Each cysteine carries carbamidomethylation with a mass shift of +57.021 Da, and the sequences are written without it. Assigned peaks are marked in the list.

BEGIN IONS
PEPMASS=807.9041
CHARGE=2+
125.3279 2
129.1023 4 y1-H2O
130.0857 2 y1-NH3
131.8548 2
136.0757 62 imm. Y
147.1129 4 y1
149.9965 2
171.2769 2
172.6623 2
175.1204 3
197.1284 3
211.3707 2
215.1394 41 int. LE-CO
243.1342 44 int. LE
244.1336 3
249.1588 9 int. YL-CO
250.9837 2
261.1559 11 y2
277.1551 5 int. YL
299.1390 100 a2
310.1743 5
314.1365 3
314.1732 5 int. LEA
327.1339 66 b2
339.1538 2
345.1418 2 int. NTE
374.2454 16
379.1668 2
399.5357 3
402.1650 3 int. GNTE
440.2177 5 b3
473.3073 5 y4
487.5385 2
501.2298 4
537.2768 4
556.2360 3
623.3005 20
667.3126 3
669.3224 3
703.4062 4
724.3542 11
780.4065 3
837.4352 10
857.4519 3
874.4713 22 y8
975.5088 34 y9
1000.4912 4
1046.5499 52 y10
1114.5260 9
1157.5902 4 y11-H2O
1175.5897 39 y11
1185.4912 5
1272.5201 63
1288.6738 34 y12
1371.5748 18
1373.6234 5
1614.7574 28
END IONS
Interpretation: YYLEATGNTEVLNK
Probability: 0.99
Close rivals: none
Mods: none; Chemical formula: C72H111N17O25; Theoretical neutral mass: 1613.7937 Da; Precursor mass error: -0.0 ppm; Intensity explained: 68%; Stretches of unproven order: G7-E10, V11-L12

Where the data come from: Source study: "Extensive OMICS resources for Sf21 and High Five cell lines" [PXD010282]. Species listed for the study: Spodoptera frugiperda and Trichoplusia ni. Recorded for this sample: strain: High Five; material: cells; extract: tryptic peptides, high pH reversed-phase prefractionated; method: MaxQuant Andromeda peak list, HCD FTMS. Digested with trypsin. The peak lists were processed by MaxQuant, which moves fragments of known charge to their 1+ m/z.